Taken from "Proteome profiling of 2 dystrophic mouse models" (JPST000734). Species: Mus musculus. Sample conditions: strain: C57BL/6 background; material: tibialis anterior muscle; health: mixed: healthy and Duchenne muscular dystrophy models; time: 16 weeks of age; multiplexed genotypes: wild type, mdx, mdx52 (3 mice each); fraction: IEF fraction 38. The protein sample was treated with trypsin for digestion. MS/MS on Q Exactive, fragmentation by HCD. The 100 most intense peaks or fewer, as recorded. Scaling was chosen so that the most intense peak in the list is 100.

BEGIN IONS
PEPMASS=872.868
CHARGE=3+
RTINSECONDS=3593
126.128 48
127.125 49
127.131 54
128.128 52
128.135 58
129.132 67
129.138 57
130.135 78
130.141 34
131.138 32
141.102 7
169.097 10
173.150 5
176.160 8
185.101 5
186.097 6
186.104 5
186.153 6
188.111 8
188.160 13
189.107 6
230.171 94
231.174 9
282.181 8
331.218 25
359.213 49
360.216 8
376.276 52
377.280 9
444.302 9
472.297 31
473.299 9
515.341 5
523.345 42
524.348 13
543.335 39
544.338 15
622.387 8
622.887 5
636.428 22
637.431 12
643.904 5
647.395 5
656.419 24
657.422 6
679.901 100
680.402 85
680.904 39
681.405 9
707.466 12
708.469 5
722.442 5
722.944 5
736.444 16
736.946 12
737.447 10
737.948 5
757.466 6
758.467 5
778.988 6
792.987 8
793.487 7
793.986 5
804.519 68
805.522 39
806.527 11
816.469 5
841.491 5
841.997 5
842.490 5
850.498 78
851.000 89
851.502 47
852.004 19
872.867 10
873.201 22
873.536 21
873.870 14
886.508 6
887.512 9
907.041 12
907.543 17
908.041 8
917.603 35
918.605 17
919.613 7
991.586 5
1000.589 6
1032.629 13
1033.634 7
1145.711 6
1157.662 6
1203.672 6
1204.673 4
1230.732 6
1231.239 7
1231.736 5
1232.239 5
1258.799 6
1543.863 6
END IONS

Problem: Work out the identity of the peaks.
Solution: y1 +K(tmt) 376.28, y2 +F 523.35, y3 +L 636.43, y4 +A 707.47, y5 +P 804.52, y6 +L 917.60, y7 +D 1032.63, y8 +I 1145.71, y9 +I 1258.80, b1 +(tmt)-E 359.21, b2 +L 472.30, b3 +A 543.34, b4 +L 656.42, b5 +T 757.47, b6 +E 886.51, b7^2 +K(tmt) 622.39, b8^2 +D 679.90, b9^2 +I 736.44, b10^2 +I 792.99, b11^2 +D 850.50, b12^2 +L 907.04, b11-H2O^2 841.49, a1 331.22, a2 444.30, a3 515.34, precursor^3 872.87, int PA-CO 141.10, int PA 169.10, int LPA 282.18, whole tag 230.17, reporter 126.13, reporter 127.13, reporter 127.13, reporter 128.13, reporter 128.14, reporter 129.13, reporter 129.14, reporter 130.14, reporter 130.14, reporter 131.14, whole tag 13C 231.17, b1 13C 360.22, y1 13C 377.28, b2 13C 473.30, y2 13C 524.35, b3 13C 544.34, b7^2 13C 622.89, y3 13C 637.43, b4 13C 657.42, b8^2 13C 680.40, b8^2 13C2 680.90, b8^2 13C3 681.41, y4 13C 708.47, b9^2 13C 736.95, b9^2 13C2 737.45, b9^2 13C3 737.95, b5 13C 758.47, b10^2 13C 793.49, b10^2 13C2 793.99, y5 13C 805.52, y5 13C2 806.53, b11-H2O^2 13C 842.00, b11^2 13C 851.00, b11^2 13C2 851.50, b11^2 13C3 852.00, precursor^3 13C 873.20, precursor^3 13C2 873.54, precursor^3 13C3 873.87, b12^2 13C 907.54, b12^2 13C2 908.04, y6 13C 918.61, y6 13C2 919.61, y7 13C 1033.63

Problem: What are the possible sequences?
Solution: (tmt)-ELALTEK(tmt)DIIDLPALFK(tmt) (99%)

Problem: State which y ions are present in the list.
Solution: y1, y2, y3, y4, y5, y6, y7, y8 and y9.